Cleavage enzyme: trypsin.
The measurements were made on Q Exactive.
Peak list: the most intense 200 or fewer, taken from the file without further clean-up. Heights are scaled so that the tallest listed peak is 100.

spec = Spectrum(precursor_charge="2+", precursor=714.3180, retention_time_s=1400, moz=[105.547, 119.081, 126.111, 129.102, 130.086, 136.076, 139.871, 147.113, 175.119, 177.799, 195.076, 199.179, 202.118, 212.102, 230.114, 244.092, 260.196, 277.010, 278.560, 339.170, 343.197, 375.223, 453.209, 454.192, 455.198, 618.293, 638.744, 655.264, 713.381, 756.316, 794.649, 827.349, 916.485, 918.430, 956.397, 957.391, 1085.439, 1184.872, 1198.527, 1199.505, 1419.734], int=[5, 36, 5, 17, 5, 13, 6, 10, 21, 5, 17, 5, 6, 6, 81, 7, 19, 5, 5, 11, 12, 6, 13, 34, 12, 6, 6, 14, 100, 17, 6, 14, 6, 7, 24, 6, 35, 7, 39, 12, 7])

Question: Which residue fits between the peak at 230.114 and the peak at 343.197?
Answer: Gap 113.083: leucine or isoleucine (L/I), residue mass 113.084.

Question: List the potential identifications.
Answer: {"TQIEEATSDYDR": 0.99}

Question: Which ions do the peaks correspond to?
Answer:
m/z 136.076: imm. Y
m/z 175.119: y_1
m/z 202.118: a_2
m/z 212.102: b_2-H2O
m/z 230.114: b_2
m/z 343.197: b_3
m/z 453.209: y_3
m/z 655.264: y_5
m/z 756.316: y_6
m/z 827.349: y_7
m/z 956.397: y_8
m/z 1085.439: y_9
m/z 1198.527: y_10

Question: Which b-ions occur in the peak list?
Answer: b2 and b3.

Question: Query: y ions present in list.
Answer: y1, y3, y5, y6, y7, y8, y9 and y10.

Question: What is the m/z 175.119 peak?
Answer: The peak at m/z 175.119 is the ion y_1, which here means the last residue (R), charge 1+.